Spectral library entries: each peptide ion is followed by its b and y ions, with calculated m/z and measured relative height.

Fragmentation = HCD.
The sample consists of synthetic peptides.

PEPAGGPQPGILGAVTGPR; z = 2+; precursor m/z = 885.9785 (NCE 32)
175.119 3 y1
227.103 30 b2
272.172 2 y2
324.155 6 b3
329.193 7 y3
395.193 10 b4
430.241 8 y4
452.214 6 b5
509.235 13 b6
519.309 7 y11(2+)
529.309 5 y5
600.346 2 y6
631.864 6 y13(2+)
657.368 16 y7
688.886 3 y15(2+)
724.404 2 y16(2+)
734.347 6 b8
770.452 20 y8
772.931 72 y17(2+)
883.536 3 y9
940.557 10 y10
1037.610 100 y11
1165.669 5 y12
1262.722 25 y13
1319.743 12 y14
1376.765 19 y15
1447.802 3 y16
1544.854 8 y17

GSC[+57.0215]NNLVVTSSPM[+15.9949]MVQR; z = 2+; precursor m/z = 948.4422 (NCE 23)
175.119 6 y1
303.178 13 y2
646.261 26 b6
682.357 4 y12(2+)
745.330 29 b7
777.375 38 y6
844.398 34 b8
864.407 33 y7
945.446 15 b9
951.439 34 y8
1052.486 89 y9
1119.510 5 b11
1151.555 100 y10
1250.623 49 y11
1363.707 6 y12

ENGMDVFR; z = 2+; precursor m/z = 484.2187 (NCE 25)
175.119 13 y1
244.093 7 b2
301.114 4 b3
322.187 50 y2
334.165 3 y5(2+)
362.676 2 y6(2+)
419.697 3 y7(2+)
421.256 34 y3
536.283 100 y4
667.323 14 y5
724.345 57 y6
838.388 4 y7

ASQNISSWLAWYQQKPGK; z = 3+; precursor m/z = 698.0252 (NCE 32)
147.113 11 y1
159.076 22 b2
204.134 10 y2
287.135 5 b3
301.187 100 y3
401.178 20 b4
424.735 9 y7(2+)
429.282 25 y4
514.262 16 b5
517.775 12 y8(2+)
553.293 16 y9(2+)
557.341 20 y5
609.835 15 y10(2+)
685.399 30 y6
688.326 2 b7
702.875 11 y11(2+)
746.391 22 y12(2+)
789.907 63 y13(2+)
846.449 20 y14(2+)
848.462 71 y7
874.405 3 b8
903.470 28 y15(2+)
967.500 4 y16(2+)
973.481 2 b17(2+)
1011.016 2 y17(2+)
1034.542 55 y8
1058.526 2 b10
1105.579 60 y9
1218.663 22 y10
1404.742 6 y11
1491.774 5 y12
1578.806 6 y13

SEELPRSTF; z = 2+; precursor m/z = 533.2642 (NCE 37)
166.086 7 y1
217.082 68 b2
267.134 1 y2
304.164 3 y5(2+)
346.124 25 b3
354.166 1 y3
459.209 1 b4
510.267 5 y4
607.320 100 y5
712.362 1 b6
720.404 31 y6
799.394 1 b7
849.446 46 y7
900.442 1 b8
978.489 1 y8

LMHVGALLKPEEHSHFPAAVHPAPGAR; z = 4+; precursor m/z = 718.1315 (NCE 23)
175.119 7 y1
245.132 6 b2
284.664 13 y6(2+)
353.193 14 y7(2+)
382.191 60 b3
400.230 14 y4
481.259 39 b4
522.291 18 y11(2+)
568.320 100 y6
595.825 9 y12(2+)
609.318 14 b6
636.315 19 y18(3+)
664.355 6 y13(2+)
679.013 14 y19(3+)
689.359 6 b19(3+)
707.871 15 y14(2+)
716.708 25 y20(3+)
722.402 18 b7
754.403 11 y21(3+)
768.069 46 b21(3+)
778.082 13 y22(3+)
797.089 79 y23(3+)
830.112 23 y24(3+)
875.798 7 y25(3+)
905.443 6 y17(2+)
953.969 24 y18(2+)
1043.574 13 y11
1083.070 25 b20(2+)
1151.599 7 b21(2+)